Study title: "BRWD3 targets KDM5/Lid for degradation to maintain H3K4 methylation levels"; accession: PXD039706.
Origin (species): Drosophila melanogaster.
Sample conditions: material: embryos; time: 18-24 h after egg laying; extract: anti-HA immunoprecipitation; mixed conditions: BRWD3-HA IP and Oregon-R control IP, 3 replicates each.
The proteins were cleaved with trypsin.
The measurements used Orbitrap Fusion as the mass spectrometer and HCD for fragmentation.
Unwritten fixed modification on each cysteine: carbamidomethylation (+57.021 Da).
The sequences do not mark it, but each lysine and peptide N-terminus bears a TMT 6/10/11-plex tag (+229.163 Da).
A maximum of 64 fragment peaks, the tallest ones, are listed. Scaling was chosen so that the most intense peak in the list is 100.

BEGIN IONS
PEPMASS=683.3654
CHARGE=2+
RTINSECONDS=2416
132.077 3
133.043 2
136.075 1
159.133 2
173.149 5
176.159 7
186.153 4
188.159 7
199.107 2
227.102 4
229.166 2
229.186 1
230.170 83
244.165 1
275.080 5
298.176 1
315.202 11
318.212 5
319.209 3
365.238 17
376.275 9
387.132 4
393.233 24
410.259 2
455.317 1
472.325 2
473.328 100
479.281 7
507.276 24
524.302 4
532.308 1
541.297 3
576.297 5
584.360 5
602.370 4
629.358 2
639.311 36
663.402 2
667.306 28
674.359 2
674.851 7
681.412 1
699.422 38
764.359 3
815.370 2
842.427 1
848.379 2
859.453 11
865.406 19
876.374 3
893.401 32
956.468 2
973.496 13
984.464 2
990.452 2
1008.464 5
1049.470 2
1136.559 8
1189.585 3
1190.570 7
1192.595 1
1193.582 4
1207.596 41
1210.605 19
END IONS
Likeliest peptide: YNCPEPK
Probability: 0.99
Lower-ranked matches: none
Mods: only the fixed ones | Molecular formula: C55[13C]8H98N12[15N]2O17S | Calculated mass: 1364.7164 Da | Precursor error: -0.1 ppm | Bonds covered: 6 of 6 | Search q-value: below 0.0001 | Protein's organism: Drosophila melanogaster | Measured neutral mass: 1364.716 Da | Stretches of unproven order: none
Peak identities:
* 376.275 = y1
* 473.328 = y2
* 602.370 = y3
* 699.422 = y4
* 859.453 = y5
* 973.496 = y6
* 393.233 = b1
* 507.276 = b2
* 667.306 = b3
* 764.359 = b4
* 893.401 = b5
* 990.452 = b6
* 455.317 = y2-H2O
* 584.360 = y3-H2O
* 681.412 = y4-H2O
* 842.427 = y5-NH3
* 956.468 = y6-NH3
* 876.374 = b5-NH3
* 365.238 = a1
* 479.281 = a2
* 639.311 = a3
* 865.406 = a5
* 674.359 = prec-H2O²⁺
* 674.851 = prec-NH3²⁺
* 199.107 = int. PE-CO
* 227.102 = int. PE
* 275.080 = int. NC
* 387.132 = int. CPE
* 133.043 = Imm-C(cam)
* 136.075 = Imm-Y
* 230.170 = intact tag